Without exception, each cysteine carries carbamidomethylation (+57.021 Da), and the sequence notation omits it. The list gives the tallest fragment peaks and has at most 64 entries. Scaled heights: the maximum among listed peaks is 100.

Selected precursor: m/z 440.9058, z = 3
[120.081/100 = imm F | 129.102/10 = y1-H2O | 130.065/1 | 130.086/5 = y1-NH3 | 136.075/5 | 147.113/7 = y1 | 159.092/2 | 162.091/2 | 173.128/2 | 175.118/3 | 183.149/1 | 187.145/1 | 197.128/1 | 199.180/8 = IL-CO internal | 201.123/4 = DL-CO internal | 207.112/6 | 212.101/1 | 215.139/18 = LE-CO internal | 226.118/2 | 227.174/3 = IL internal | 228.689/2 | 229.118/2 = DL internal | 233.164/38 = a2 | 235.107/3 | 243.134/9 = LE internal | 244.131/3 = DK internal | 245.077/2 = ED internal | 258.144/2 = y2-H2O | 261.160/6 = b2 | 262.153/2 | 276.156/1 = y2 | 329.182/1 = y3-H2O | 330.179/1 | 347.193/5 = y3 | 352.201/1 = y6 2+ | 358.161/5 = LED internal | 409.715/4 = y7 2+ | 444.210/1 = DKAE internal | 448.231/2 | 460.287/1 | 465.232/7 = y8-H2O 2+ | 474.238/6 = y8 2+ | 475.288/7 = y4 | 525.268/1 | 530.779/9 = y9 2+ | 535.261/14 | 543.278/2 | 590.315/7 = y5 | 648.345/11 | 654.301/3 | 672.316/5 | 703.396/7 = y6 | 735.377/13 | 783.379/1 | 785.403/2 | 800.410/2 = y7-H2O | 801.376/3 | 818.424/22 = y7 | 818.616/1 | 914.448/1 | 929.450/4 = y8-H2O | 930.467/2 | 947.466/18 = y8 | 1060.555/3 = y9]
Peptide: FILEDLDKAEK
Confidence in the match: confident, 99%
Theoretical neutral mass: 1319.6973 Da
Precursor mass error: -1.3 ppm
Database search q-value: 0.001
Precursor neutral mass: 1319.696 Da
Residues whose order the peaks leave open: F1-I2

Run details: The peptides result from digestion with trypsin. The fragmentation method was HCD, and the measurements were made on Q Exactive HF.